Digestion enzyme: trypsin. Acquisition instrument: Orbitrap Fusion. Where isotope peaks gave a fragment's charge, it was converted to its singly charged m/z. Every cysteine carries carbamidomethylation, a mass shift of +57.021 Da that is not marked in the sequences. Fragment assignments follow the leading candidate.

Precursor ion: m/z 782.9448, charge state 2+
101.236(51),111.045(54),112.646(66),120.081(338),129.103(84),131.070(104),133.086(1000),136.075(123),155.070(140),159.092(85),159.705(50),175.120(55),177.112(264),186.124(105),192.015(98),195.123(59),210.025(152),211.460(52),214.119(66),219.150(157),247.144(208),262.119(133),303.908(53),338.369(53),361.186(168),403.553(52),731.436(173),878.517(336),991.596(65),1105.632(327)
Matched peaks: 175.120 = y(1) +R | 731.436 = y(7) | 878.517 = y(8) +F | 991.596 = y(9) +L | 1105.632 = y(10) +N | 247.144 = b(2) +VF | 361.186 = b(3) +N | 219.150 = a(2) | 120.081 = imm(F)
Proposed peptide: VFNVNLFSTALLAR (0.99)
Monoisotopic mass: 1563.8773 Da | Matched intensity: 39% | Backbone bonds with an ion: 7 of 13 | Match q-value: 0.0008 | Observed mass: 1563.875 Da